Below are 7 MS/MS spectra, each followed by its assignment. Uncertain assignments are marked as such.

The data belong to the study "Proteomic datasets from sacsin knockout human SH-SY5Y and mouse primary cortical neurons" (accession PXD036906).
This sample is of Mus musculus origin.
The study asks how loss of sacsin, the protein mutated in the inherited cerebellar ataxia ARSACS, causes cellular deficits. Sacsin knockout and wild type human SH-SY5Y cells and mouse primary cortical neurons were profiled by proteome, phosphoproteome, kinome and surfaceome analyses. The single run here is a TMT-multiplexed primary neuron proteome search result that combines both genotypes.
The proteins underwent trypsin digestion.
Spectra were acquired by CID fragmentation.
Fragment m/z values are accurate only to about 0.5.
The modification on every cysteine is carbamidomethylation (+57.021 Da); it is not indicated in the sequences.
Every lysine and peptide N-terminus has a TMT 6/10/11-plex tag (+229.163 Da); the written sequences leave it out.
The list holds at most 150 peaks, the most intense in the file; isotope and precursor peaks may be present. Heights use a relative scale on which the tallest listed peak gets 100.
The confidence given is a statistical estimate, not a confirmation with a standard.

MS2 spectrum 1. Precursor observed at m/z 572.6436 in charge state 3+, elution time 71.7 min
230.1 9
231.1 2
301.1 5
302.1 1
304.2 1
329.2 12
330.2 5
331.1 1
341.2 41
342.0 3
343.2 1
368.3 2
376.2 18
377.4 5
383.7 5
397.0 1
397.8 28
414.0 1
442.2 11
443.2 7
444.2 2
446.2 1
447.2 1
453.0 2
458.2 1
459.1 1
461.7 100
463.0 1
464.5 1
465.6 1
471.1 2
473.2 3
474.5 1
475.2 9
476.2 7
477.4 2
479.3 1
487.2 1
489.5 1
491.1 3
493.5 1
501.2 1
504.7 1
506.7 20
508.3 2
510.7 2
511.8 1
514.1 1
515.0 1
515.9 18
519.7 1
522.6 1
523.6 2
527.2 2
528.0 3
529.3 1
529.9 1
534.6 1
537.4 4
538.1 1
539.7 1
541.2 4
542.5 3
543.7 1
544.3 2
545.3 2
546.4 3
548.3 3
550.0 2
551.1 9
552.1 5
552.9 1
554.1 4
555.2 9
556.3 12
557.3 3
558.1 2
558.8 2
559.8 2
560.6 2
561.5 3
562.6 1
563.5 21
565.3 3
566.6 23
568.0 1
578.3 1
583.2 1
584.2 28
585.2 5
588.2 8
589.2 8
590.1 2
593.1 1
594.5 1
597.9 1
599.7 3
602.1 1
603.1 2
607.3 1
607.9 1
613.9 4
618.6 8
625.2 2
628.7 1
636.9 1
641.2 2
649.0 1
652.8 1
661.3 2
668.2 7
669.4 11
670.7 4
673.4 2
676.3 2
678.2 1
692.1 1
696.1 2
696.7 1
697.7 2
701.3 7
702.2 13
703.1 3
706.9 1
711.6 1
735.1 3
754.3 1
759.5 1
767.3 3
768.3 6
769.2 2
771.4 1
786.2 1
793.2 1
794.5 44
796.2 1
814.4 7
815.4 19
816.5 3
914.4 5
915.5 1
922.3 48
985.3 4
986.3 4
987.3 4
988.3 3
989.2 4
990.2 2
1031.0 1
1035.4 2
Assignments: 341.2 b5++, 397.8 b6++, 461.7 y7++, 471.1 b3+, 556.3 a4+, 584.2 b4+, 585.2 b4+ M+1, 794.5 b6+, 922.3 y7+
ID: LGALPLPEDNYER, probability 90%

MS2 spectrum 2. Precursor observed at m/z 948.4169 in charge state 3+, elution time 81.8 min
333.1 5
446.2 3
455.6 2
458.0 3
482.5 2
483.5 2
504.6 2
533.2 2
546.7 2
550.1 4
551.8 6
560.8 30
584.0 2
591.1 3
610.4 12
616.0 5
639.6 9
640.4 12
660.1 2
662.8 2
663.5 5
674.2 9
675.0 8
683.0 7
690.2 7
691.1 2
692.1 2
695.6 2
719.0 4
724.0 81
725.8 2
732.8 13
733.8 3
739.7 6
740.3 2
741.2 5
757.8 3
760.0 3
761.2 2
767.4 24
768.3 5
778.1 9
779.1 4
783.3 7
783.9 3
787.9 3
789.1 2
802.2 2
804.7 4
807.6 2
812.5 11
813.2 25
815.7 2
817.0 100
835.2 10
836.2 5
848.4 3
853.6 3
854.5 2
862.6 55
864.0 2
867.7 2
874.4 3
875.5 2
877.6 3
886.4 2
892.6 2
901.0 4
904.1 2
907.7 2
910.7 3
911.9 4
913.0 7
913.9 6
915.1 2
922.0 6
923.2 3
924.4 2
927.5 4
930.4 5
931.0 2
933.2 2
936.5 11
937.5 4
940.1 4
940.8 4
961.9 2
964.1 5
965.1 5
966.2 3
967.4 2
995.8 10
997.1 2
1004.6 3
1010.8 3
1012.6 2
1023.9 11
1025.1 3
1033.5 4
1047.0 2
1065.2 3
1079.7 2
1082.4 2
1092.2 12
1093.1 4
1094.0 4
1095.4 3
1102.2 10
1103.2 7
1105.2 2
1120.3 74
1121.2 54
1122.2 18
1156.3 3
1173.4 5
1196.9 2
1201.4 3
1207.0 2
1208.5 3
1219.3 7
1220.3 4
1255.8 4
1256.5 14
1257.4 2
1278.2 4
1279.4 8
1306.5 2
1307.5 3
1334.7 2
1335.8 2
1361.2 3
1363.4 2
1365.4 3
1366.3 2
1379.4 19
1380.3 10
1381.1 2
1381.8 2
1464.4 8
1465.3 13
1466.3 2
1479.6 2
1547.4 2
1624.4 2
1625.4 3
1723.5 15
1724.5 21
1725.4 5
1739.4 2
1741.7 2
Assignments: 333.1 y3+, 446.2 y4+, 560.8 y11++, 610.4 y12++, 639.6 b8++, 690.2 y13++, 732.8 b10++, 739.7 y14++, 778.1 y7+ or b5+, 783.3 y15++, 813.2 b11++, 835.2 y8+, 836.2 y8+ M+1, 862.6 b12++, 964.1 b6+, 995.8 b15-H2O++, 1092.2 b7+, 1093.1 b7+ M+1, 1102.2 y11-H2O+, 1103.2 y11-H2O+ M+1, 1120.3 y11+, 1121.2 y11+ M+1, 1219.3 y12+, 1220.3 y12+ M+1, 1256.5 b20++, 1278.2 b8+, 1365.4 b9+, 1366.3 b9+ M+1, 1379.4 y13+, 1380.3 y13+ M+1, 1464.4 b10+, 1723.5 b12+
ID: SDCGEWQWSVCVPTSGDCGLGTR, probability 99%

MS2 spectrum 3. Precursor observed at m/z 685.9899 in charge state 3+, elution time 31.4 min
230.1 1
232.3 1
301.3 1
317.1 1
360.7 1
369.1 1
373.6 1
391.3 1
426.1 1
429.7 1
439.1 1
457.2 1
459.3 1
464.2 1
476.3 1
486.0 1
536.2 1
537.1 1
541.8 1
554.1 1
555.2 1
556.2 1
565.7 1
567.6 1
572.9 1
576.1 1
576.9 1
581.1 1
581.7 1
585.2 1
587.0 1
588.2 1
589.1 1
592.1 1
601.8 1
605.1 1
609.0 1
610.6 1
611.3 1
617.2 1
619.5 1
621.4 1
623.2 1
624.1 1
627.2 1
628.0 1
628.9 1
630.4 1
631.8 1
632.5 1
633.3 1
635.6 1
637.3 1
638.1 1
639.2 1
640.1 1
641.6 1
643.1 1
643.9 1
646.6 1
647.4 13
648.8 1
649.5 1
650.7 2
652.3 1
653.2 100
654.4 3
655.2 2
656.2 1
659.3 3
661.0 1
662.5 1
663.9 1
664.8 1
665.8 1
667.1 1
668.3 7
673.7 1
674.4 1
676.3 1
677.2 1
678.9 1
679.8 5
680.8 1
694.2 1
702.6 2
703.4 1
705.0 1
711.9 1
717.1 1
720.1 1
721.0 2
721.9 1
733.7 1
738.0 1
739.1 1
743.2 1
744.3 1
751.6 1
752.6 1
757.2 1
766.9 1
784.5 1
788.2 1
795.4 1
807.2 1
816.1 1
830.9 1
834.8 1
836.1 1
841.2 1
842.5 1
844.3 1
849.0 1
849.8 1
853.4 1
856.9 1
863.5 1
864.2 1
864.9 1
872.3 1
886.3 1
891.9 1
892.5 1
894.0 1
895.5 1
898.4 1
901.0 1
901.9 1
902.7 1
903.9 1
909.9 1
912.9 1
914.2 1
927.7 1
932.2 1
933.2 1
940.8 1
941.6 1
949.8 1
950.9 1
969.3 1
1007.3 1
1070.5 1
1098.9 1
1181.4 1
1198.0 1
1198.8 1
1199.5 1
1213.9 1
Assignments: 653.2 p-H3PO4+++, 659.3 b10-H3PO4++
ID: S(+79.97)FQQSSLGRDSQGHGR, probability 20%; SFQQS(+79.97)SLGRDSQGHGR, probability 15%; SFQQSS(+79.97)LGRDSQGHGR, probability 15%; SFQQSSLGRDS(+79.97)QGHGR, probability 5%
Same sequence; the site is what is uncertain.

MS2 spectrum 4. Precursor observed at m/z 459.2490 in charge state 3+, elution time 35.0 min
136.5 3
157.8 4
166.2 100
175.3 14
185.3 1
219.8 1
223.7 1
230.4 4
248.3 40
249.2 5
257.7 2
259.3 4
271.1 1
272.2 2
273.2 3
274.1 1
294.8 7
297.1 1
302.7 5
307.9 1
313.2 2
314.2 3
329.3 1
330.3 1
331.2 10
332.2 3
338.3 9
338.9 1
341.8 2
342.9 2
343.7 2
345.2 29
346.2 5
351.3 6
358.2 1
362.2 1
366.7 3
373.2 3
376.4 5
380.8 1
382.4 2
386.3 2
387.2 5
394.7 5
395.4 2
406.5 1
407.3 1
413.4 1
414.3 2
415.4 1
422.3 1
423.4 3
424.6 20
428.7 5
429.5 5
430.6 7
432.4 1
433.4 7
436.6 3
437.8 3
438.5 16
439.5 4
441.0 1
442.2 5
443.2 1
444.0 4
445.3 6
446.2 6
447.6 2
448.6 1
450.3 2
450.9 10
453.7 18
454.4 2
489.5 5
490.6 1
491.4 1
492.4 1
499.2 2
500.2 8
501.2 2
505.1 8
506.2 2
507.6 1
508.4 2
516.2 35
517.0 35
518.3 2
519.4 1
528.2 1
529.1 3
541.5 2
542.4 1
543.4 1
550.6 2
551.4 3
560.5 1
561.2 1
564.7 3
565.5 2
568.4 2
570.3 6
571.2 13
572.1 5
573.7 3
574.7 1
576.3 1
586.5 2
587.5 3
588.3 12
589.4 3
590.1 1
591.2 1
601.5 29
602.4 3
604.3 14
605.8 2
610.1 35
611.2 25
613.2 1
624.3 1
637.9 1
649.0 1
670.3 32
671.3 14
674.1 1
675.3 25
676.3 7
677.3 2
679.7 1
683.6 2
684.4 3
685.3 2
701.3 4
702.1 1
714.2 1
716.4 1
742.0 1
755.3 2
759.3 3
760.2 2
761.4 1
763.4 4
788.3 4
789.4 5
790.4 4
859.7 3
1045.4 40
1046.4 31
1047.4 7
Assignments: 166.2 b1++, 175.3 y1+, 331.2 b1+, 338.3 y5++, 453.7 p-H2O+++, 571.2 y4-NH3+ or b3-NH3+, 588.3 y4+ or b3+, 601.5 b8++, 675.3 y5+, 676.3 y5+ M+1, 701.3 b4+, 702.1 b4+ M+1, 1045.4 y8+, 1046.4 y8+ M+1
ID: TCPLSWVQR, probability 75%; TCLPSWVQR, probability 15%
The order of two neighbouring residues is in doubt.

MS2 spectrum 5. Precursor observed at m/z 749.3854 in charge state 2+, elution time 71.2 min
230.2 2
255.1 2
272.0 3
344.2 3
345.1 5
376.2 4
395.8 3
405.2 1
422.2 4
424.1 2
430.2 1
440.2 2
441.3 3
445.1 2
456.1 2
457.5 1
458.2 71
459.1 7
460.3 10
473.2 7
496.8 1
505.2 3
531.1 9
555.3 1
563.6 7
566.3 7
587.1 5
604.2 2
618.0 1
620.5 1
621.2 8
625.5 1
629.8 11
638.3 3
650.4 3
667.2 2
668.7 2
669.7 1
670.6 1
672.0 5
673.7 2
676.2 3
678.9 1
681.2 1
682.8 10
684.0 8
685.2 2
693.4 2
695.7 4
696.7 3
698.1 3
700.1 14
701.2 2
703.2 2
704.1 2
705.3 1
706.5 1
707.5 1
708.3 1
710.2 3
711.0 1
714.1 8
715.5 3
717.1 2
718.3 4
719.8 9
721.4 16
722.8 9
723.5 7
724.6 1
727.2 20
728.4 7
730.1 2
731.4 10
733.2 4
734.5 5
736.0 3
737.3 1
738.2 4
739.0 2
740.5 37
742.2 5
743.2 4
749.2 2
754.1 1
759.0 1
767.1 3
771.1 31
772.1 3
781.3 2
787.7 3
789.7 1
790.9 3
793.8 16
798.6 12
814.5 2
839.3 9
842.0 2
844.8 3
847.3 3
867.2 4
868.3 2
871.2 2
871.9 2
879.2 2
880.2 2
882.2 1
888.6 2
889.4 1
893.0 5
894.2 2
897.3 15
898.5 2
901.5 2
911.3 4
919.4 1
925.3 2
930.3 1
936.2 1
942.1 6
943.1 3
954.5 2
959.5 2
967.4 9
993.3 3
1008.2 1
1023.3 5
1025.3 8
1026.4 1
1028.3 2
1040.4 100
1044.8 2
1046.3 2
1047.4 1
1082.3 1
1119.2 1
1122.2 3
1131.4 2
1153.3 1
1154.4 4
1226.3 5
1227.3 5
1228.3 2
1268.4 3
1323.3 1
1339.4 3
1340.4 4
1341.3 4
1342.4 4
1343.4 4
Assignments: 272.0 y2+, 344.2 b1+, 445.1 a2+, 458.2 y3+, 459.1 y3+ M+1, 473.2 b2+, 587.1 b3+, 700.1 b4+, 701.2 b4+ M+1, 710.2 y6-NH3+, 711.0 y6-NH3+ M+1, 727.2 y6+, 740.5 p-H2O++, 771.1 b5+, 772.1 b5+ M+1, 781.3 y7-NH3+, 897.3 a7+, 911.3 y8+, 1023.3 b8-NH3+, 1025.3 y9+, 1026.4 y9+ M+1, 1040.4 b8+, 1154.4 y10+
ID: NENLAPGDWPR, probability 99%

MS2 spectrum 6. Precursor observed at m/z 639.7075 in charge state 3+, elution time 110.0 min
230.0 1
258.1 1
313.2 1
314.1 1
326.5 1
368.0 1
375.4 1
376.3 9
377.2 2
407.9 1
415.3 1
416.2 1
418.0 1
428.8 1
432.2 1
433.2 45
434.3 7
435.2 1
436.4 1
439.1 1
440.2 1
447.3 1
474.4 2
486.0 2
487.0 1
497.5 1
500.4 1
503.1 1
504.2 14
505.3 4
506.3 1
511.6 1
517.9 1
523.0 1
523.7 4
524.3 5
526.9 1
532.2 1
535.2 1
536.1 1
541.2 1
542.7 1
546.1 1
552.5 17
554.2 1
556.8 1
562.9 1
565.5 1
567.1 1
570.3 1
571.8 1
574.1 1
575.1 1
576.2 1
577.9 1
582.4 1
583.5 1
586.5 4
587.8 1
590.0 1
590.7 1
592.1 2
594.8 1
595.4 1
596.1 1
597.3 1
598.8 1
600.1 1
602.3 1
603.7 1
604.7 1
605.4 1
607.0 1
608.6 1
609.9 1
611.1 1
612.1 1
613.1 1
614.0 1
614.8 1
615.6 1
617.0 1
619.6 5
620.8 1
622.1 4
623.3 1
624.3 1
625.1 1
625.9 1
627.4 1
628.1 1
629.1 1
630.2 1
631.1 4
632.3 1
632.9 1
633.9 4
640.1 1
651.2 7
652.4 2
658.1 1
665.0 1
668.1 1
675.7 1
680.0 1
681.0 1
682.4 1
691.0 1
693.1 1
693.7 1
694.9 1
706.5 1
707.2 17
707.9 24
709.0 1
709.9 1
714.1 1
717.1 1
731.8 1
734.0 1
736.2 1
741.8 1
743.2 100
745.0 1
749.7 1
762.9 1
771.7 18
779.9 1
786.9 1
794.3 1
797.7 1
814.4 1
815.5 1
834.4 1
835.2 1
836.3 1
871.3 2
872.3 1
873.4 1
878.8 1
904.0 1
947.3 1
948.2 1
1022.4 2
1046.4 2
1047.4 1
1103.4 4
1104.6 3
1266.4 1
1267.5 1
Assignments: 376.3 y1+, 377.2 y1+ M+1, 433.2 y2+, 434.3 y2+ M+1, 474.4 b6++, 504.2 y3+, 505.3 y3+ M+1, 523.7 b7++, 552.5 b8++, 622.1 y9++, 651.2 y4+, 652.4 y4+ M+1, 707.9 b10++, 743.2 b11++, 771.7 b12++, 871.3 y6+, 872.3 y6+ M+1, 1103.4 b8+
ID: LLFACIVGYFAGK, probability 99%

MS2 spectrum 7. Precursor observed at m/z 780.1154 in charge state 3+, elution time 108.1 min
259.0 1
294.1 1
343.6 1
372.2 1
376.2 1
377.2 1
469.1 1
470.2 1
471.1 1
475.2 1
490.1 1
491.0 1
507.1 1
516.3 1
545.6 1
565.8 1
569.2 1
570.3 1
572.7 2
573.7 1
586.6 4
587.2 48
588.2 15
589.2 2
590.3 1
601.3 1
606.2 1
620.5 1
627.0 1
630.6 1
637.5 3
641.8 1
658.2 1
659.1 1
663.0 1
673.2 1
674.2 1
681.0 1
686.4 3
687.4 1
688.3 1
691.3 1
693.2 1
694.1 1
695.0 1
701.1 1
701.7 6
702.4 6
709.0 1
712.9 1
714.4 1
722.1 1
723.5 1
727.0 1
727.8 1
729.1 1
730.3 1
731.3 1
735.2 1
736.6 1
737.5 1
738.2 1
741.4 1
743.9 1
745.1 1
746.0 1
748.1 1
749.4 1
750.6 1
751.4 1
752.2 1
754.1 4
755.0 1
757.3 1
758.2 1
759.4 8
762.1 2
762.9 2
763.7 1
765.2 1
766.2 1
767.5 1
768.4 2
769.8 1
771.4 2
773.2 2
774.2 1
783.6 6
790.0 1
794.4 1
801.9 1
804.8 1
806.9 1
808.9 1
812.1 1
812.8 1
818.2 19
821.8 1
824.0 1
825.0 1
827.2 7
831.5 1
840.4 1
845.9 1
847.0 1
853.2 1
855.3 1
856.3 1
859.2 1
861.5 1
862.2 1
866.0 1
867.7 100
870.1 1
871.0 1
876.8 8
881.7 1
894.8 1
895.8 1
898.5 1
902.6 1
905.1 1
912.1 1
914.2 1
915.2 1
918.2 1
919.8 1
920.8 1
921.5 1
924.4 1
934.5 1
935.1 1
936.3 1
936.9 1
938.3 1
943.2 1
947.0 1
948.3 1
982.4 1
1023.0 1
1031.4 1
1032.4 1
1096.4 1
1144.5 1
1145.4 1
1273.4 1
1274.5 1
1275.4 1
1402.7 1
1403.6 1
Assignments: 587.2 y3+, 588.2 y3+ M+1, 637.5 b9++, 686.4 y4+, 687.4 y4+ M+1, 702.4 b4+, 773.2 y5+, 774.2 y5+ M+1, 783.6 b11++, 867.7 b13-H2O++
ID: IVLFDTLLEEYSVPNK, probability 90%